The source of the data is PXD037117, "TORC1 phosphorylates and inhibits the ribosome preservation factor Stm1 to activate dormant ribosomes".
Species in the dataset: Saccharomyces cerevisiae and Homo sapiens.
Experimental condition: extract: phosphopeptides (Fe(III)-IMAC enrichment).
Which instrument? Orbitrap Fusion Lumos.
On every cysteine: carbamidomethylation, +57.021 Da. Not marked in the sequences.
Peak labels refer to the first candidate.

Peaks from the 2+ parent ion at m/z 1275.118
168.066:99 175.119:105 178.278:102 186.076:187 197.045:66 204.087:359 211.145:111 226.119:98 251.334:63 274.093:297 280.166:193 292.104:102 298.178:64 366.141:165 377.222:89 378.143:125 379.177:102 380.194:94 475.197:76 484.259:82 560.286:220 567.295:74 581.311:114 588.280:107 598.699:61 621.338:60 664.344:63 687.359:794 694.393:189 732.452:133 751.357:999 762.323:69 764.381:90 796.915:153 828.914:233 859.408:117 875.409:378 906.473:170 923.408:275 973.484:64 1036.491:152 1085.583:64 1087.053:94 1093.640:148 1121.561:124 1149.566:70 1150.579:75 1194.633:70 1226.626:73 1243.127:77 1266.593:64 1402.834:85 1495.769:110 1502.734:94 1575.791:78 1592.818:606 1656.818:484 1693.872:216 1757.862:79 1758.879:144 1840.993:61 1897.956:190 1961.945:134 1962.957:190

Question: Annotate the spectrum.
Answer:
mz,ion
175.119,y1
211.145,b2
280.166,b3-H3PO4
377.222,b4-H3PO4
378.143,b3
379.177,y3
380.194,internal PGPQ
475.197,b4
560.286,a5
588.280,b5
621.338,internal PGPQQL
687.359,y6-CH4SO
694.393,b7-H3PO4
751.357,y6
796.915,y15-CH4SO^2
828.914,y15^2
859.408,y8-CH4SO
875.409,b8-H2O
923.408,y8
1036.491,y9
1085.583,y10-CH4SO
1149.566,y10
1150.579,y10 M+1
1243.127,precursor-CH4SO^2
1495.769,y14-CH4SO
1502.734,y13
1592.818,y15-CH4SO
1656.818,y15
1693.872,y16-CH4SO
1757.862,y16
1758.879,y16 M+1
1897.956,y18-CH4SO
1961.945,y18
1962.957,y18 M+1

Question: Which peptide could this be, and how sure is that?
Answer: IPS[+79.9663]PIGFTPGPQQLLGDPFQGM[+15.9949]R (prob. 0.99)

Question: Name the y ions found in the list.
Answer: y1, y3, y6, y8, y9, y10, y13, y15, y16 and y18.

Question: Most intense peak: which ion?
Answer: m/z 751.357 is identified as y6, representing the last 6 residues (PFQGMR), charge 1+.